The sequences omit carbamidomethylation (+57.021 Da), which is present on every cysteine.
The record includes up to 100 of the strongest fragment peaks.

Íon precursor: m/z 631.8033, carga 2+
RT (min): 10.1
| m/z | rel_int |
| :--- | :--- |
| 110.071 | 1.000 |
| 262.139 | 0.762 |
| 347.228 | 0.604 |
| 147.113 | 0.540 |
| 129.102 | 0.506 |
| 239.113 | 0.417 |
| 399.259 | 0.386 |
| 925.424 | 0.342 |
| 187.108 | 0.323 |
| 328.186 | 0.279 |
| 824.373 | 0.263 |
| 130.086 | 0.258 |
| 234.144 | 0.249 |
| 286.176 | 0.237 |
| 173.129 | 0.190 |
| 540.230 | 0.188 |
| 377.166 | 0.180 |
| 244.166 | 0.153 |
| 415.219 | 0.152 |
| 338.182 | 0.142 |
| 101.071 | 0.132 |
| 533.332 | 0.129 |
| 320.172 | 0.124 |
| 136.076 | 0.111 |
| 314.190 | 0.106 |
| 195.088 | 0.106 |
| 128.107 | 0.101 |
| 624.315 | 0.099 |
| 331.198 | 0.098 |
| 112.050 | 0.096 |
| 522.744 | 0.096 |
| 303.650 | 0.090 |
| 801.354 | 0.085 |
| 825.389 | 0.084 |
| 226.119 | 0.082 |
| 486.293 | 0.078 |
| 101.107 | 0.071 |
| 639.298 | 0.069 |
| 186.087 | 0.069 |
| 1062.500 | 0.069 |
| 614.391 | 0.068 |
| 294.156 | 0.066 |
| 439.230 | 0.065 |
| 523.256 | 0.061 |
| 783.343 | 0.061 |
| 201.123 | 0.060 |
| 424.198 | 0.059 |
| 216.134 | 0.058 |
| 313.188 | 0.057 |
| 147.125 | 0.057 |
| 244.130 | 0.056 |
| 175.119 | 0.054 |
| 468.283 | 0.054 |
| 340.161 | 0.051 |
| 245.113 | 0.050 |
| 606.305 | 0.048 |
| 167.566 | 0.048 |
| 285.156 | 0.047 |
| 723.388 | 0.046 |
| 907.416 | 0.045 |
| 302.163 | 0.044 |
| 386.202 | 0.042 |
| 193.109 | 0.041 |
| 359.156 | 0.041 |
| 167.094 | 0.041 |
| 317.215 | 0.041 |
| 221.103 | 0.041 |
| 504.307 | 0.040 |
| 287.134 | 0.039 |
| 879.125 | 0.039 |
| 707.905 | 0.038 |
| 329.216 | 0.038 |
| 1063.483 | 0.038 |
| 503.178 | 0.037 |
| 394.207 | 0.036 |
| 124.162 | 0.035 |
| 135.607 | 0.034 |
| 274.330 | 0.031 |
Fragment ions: imm Q at 101.071; imm K at 101.107; imm H at 110.071; y1-H2O+ at 129.102; y1-NH3+ at 130.086; imm Y at 136.076; y1+ at 147.113; a2+ at 173.129; GQ internal at 186.087; b2+ at 201.123; TH-H2O internal at 221.103; TH internal at 239.113; y2-H2O+ at 244.130; y2-NH3+ at 245.113; y2+ at 262.139; GQV internal at 285.156; TGQ internal at 287.134; b6-H2O++ at 303.650; b3-H2O+ at 320.172; b3+ at 338.182; THT internal at 340.161; y3-H2O+ at 359.156; y3+ at 377.166; TGQV internal at 386.202; b4+ at 439.230; y9-H2O++ at 522.744; y4+ at 540.230; b6-H2O+ at 606.305; b6+ at 624.315; y5+ at 639.298; y7+ at 824.373; y8-H2O+ at 907.416; y8+ at 925.424
Suggested sequence: VTHTGQVYDDK
Est. probability: 0.99
Not ruled out: none
Formula: C54H83N15O20 | Monoisotopic mass: 1261.5939 Da | Error: -1.5 ppm | Matched intensity: 57% | Bond coverage: 8 of 10 | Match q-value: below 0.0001 | Neutral mass: 1261.592 Da

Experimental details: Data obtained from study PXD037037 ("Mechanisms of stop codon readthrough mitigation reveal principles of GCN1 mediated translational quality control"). Organisms in this study: Caenorhabditis elegans and Homo sapiens. The digesting enzyme was trypsin. Run on Q Exactive HF, fragmented with HCD.